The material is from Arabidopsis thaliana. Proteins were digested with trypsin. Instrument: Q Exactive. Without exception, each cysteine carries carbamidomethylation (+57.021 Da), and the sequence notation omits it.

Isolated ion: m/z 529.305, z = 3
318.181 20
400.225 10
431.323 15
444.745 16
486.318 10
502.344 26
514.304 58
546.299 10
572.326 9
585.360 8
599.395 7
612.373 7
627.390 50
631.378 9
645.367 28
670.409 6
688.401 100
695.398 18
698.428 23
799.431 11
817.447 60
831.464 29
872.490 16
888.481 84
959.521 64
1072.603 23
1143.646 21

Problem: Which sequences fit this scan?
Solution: PVVFALAAEGEAGVKK
Est. probability: 99%

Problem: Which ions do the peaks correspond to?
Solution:
318.181: int(VFA)
400.225: y8-18^2
444.745: y9^2
502.344: y5
514.304: b5
572.326: y12^2
599.395: a6
627.390: b6
631.378: y6
688.401: y7
695.398: y14^2
698.428: b7
799.431: y8-18
817.447: y8
888.481: y9
959.521: y10
1072.603: y11
1143.646: y12

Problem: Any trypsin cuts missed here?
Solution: 1 left uncut: after K15.

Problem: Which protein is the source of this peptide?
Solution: Glycolate oxidase 2 (GLO2, Q9LRS0), residues 310 to 325 (other genes whose proteins hold it: 4).